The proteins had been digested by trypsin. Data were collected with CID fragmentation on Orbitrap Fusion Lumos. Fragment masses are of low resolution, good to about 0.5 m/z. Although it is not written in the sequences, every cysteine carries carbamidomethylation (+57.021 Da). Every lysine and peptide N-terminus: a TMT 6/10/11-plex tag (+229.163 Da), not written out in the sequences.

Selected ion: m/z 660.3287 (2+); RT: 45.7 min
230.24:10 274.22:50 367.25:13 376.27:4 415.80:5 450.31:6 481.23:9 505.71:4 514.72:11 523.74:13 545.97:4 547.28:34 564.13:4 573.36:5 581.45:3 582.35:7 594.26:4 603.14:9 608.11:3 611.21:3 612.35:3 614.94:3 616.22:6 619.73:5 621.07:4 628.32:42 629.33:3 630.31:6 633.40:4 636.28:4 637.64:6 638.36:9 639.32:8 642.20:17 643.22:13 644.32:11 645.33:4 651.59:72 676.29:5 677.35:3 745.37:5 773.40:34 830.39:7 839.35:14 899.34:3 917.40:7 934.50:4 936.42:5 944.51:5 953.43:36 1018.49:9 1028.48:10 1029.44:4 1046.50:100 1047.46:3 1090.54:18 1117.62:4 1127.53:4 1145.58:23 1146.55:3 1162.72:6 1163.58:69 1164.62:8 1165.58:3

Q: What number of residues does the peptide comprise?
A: Length: 9 residues.

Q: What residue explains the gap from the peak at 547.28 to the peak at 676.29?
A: The observed gap, 129.01, agrees with the residue mass of glutamate (E), 129.04.

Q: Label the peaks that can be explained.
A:
b7	1046.50
prec-H2O²⁺	651.59
y2	274.22
y8	953.43
b4	773.40
y5	547.28
b8	1145.58
y7	839.35
b7²⁺	523.74
b1	367.25
b3	644.32
b7-H2O	1028.48
a7	1018.49
b2	481.23
b6	917.40
b5	830.39
y8-NH3	936.42
y6	676.29
a4	745.37
b3 isotope	645.33
b8-H2O	1127.53
b6-H2O	899.34
b7 isotope	1047.46
b8 isotope	1146.55

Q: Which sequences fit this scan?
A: HNYEGSEVR (confident)

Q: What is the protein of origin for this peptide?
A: Rano class II histocompatibility antigen, B-1 beta chain (RT1-Bb, P29826), residues 106 to 114.

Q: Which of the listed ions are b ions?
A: b1, b2, b3, b4, b5, b6, b7 and b8.